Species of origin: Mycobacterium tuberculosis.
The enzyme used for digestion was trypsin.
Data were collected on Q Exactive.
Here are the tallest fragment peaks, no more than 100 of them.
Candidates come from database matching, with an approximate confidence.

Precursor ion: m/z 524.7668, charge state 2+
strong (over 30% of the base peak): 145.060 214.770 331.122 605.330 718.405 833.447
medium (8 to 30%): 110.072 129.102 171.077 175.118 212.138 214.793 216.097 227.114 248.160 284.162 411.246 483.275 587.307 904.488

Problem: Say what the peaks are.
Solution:
b2 145.06
y6 605.33
b4 331.12
y7 718.41
y8 833.45
y2 248.16
y1-H2O 129.10
b3 216.10
y6-H2O 587.31
y9 904.49

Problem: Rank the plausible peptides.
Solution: SGADLGTAQTK
Match confidence: 99%

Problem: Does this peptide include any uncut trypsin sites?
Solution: No, none.

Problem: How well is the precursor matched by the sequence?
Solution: The error is -0.6 ppm, given a calculated m/z of 524.7671.

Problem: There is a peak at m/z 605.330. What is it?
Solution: At m/z 605.330: y6, corresponding to the last 6 residues (GTAQTK), charge 1+.

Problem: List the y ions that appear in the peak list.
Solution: y2, y6, y7, y8 and y9.